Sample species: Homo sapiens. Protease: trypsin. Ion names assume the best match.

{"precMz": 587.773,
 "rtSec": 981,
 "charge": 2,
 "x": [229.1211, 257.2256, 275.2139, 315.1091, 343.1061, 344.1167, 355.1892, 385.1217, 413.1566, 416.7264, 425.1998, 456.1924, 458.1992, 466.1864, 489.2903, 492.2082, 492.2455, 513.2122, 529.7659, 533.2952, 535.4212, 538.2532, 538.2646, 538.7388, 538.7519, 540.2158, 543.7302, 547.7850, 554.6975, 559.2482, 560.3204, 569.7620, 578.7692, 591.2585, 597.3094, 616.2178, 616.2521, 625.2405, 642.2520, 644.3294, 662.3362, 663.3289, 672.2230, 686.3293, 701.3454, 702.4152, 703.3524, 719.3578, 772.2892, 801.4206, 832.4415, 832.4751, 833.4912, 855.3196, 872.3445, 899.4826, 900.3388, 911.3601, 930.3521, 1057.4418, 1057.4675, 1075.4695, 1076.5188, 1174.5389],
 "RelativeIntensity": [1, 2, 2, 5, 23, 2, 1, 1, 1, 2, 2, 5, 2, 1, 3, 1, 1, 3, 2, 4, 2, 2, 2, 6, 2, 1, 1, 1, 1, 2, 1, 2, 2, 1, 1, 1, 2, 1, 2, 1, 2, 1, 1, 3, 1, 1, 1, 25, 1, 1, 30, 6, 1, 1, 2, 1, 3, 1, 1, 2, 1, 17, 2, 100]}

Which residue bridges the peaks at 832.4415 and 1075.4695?
Taking the difference yields 243.0280, in agreement with tyrosine (Y) with phosphorylation, residue mass 243.0297.

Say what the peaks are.
- 315.1091: a2
- 343.1061: b2
- 416.7264: y7++
- 456.1924: b3
- 513.2122: b4
- 533.2952: y4
- 578.7692: prec-H2O++
- 642.2520: b5
- 644.3294: y5-H2O
- 662.3362: y5
- 701.3454: y6-H2O
- 719.3578: y6
- 832.4415: y7
- 872.3445: a7
- 900.3388: b7
- 1057.4675: y8-H2O
- 1075.4695: y8
- 1174.5389: prec

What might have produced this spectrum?
VY(ph)IGEEEKK [0.99]